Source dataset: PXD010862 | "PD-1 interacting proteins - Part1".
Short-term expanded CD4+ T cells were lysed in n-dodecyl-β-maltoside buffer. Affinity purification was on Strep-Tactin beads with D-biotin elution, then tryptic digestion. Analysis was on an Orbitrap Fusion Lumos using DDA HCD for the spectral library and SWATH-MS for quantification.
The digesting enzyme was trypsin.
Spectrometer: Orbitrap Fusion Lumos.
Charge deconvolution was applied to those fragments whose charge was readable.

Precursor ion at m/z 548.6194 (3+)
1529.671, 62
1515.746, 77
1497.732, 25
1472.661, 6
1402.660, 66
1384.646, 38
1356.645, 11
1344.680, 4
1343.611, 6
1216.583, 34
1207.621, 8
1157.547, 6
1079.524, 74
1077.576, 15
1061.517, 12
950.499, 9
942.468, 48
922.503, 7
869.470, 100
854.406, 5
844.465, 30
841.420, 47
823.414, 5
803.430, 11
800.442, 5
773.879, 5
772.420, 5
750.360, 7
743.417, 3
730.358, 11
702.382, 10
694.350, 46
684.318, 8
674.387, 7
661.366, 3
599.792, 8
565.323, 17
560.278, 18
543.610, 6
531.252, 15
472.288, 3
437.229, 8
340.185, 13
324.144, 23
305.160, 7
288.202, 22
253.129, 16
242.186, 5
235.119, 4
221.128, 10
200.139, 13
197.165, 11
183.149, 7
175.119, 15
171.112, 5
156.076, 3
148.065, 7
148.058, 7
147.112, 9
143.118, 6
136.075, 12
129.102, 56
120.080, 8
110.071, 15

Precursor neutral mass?
Take the m/z, subtract 1.00728, multiply what remains by 3, and you get 1642.836 Da.

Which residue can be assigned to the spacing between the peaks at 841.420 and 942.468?
The peaks are 101.048 apart, matching threonine (T) with residue mass 101.048.

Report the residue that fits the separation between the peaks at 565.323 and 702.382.
It works out to 137.059, which fits histidine (H) (residue mass 137.059).

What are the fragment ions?
110.071 Imm-H, 120.080 Imm-F, 136.075 Imm-Y, 175.119 y1, 242.186 b2, 288.202 y2, 324.144 internal-WH, 437.229 internal-IWH, 565.323 b4, 599.792 y9-H2O++, 674.387 a5, 694.350 y5, 702.382 b5, 803.430 b6, 823.414 y6-H2O, 841.420 y6, 922.503 a7, 942.468 y7, 950.499 b7, 1061.517 y8-H2O, 1079.524 y8, 1216.583 y9, 1356.645 b10, 1384.646 y10-H2O, 1402.660 y10, 1497.732 y11-H2O, 1515.746 y11

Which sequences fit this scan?
KIWHHTFYNELR
Chance of being right: 99%
Competing matches: none

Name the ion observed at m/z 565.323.
mz=565.323; ion=b4; description=the first 4 residues (KIWH), charge 1+

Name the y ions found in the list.
y1, y2, y5, y6, y7, y8, y9, y10 and y11.

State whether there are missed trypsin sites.
Yes: after K1 (1 in all).

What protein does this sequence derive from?
Actin, cytoplasmic 2 (Actg1, P63260), residues 84 to 95 (other genes whose proteins hold it: 3).